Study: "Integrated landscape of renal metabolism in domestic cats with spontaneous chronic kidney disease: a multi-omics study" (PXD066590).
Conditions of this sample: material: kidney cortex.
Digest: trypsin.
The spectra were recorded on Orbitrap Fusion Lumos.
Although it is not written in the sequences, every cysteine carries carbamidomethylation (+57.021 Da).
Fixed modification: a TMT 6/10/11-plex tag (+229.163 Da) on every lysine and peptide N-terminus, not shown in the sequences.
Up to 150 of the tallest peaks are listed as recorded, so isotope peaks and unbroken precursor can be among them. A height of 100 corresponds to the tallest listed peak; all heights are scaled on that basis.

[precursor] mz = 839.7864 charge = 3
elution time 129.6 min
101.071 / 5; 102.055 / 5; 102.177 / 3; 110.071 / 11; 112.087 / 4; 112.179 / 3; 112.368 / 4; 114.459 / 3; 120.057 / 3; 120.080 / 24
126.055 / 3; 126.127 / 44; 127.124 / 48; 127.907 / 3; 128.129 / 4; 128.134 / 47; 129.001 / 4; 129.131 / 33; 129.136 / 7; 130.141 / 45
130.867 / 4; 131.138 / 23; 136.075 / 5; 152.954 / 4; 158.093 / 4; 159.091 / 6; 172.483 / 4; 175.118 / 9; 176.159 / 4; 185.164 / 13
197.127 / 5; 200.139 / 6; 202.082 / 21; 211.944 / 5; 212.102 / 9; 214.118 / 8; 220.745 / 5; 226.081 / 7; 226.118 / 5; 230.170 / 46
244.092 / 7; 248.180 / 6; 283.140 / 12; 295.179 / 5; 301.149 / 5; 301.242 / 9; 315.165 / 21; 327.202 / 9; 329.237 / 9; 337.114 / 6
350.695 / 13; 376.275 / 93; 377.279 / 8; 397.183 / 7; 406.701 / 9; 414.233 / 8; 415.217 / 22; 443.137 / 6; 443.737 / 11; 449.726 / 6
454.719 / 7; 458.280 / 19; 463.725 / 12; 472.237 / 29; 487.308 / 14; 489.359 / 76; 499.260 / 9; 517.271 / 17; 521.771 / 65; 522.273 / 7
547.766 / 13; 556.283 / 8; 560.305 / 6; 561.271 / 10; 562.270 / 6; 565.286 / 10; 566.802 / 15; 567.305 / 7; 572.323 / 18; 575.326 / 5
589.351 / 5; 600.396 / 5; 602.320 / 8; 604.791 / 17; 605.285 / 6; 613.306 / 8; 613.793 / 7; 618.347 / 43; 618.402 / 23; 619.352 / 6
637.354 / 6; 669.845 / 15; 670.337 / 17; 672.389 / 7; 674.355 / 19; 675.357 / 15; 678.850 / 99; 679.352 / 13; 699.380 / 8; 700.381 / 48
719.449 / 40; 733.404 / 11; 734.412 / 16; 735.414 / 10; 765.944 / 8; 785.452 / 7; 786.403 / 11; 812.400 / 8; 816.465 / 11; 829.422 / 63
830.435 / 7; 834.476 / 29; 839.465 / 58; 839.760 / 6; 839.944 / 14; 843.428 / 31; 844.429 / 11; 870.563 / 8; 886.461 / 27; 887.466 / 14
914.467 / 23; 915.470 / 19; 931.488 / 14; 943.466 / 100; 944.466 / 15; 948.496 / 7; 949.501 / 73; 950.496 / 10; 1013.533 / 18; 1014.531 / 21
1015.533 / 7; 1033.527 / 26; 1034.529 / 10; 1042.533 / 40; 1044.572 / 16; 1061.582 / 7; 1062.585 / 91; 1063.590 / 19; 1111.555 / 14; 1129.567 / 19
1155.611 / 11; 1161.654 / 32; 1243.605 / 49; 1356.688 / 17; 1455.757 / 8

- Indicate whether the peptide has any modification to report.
  No reportable modification.

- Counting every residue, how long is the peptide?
  Length: 18 residues.

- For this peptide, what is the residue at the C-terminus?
  The residue is lysine (K).

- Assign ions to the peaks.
  376.28 [y1 +K]; 489.36 [y2 +L]; 618.40 [y3 +E]; 719.45 [y4 +T]; 834.48 [y5 +D]; 949.50 [y6 +D]; 1062.59 [y7 +I]; 1161.65 [y8 +V]; 329.24 [b1 +V]; 458.28 [b2 +E]; 572.32 [b3 +N]; 700.38 [b4 +Q]; 829.42 [b5 +E]; 943.47 [b6 +N]; 1042.53 [b7 +V]; 1129.57 [b8 +S]; 1243.61 [b9 +N]; 1356.69 [b10 +L]; 1455.76 [b11 +V]; 600.40 [y3-H2O]; 816.47 [y5-H2O]; 931.49 [y6-H2O]; 1044.57 [y7-H2O]; 812.40 [b5-NH3]; 1111.56 [b8-H2O]; 301.24 [a1]; 672.39 [a4]; 915.47 [a6]; 202.08 [internal-SN]; 214.12 [internal-NV]; 226.08 [internal-EN-H2O]; 244.09 [internal-EN]; 283.14 [internal-NVS-H2O]; 301.15 [internal-NVS]; 315.17 [internal-SNL]; 327.20 [internal-NLV]; 414.23 [internal-VSNL]; 101.07 [imm. Q]; 102.06 [imm. E]; 230.17 [cleaved tag]; 126.13 [reporter]; 127.12 [reporter]; 128.13 [reporter]; 128.13 [reporter]; 129.13 [reporter]; 129.14 [reporter]; 130.14 [reporter]; 131.14 [reporter]; 377.28 [y1 M+1]; 944.47 [b6 M+1]; 950.50 [y6 M+1]; 1063.59 [y7 M+1]

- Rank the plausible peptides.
  1. VENQENVSNLVIDDTELK - high, 99%

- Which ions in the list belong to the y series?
  y1, y2, y3, y4, y5, y6, y7 and y8.

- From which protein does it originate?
  Adenylyl cyclase-associated protein (CAP1, A0ABI8AJ08), residues 335 to 352.

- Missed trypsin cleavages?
  Zero.

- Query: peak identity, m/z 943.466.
  The m/z 943.466 peak is b6, meaning the first 6 residues (VENQEN), charge 1+.